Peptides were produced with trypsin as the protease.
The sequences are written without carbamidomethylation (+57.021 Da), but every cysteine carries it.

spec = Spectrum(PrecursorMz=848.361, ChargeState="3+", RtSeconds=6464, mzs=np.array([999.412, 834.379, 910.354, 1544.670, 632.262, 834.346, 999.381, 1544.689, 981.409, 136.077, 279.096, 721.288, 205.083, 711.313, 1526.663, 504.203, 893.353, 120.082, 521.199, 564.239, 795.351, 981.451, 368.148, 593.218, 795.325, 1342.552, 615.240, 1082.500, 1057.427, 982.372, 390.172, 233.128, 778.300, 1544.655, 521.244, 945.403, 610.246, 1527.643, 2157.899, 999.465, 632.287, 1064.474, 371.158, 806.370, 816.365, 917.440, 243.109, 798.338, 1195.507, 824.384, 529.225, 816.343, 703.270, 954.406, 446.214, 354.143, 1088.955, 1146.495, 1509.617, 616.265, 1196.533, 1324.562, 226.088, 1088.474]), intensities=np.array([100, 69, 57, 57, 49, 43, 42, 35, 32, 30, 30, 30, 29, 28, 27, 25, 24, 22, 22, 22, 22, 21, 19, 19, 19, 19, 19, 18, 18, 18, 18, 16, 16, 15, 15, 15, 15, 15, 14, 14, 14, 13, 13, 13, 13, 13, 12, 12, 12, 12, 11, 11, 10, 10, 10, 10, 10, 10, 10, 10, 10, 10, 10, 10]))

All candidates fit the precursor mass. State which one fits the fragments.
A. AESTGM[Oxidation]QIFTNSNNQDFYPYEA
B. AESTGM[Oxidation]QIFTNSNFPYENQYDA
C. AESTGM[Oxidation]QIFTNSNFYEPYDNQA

Option B. Number of matched b and y ions: 7 for A, 12 for B and 10 for C.

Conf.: 0.99
Assignments: 120.082 [Imm-F], 136.077 [Imm-Y], 205.083 [y2], 243.109 [internal NQ], 368.148 [y3], 371.158 [b4-H2O], 521.199 [internal NQYD], 529.225 [b6-CH4SO], 593.218 [b6], 610.246 [y5], 703.270 [b7-H2O], 721.288 [b7], 816.365 [b8-H2O], 834.379 [b8], 917.440 [b9-CH4SO], 981.409 [y8-H2O], 981.451 [b9], 982.372 [y8-NH3], 999.412 [y8], 1064.474 [b10-H2O], 1082.500 [b10], 1146.495 [y9], 1196.533 [b11], 1526.663 [b14-H2O], 1527.643 [b14-NH3], 1544.655 [y13-H2O], 1544.670 [b14], 2157.899 [b19-H2O]